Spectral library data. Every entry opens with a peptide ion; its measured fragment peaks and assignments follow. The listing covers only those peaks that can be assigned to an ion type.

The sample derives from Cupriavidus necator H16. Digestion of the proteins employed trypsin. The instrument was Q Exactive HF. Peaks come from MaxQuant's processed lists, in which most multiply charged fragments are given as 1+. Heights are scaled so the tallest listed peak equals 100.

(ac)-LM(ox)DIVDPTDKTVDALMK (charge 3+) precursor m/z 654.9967
104.053	15	Imm-M
128.107	100	a1
129.102	48	y1-18
130.086	26	y1-17
147.113	40	y1
239.139	11	b2-64
278.153	22	y2
285.126	15	b2-18
303.136	6	b2
312.155	5	internal-VDP
354.168	6	b3-64
376.151	14	internal-M(ox)DI
400.152	7	b3-18
418.164	14	b3
462.278	10	y4
503.257	6	a4
531.252	5	b4
676.363	5	y6
777.418	8	y7
1020.542	6	y9
1218.632	7	y11
1333.648	5	y12
Posterior probability: 90%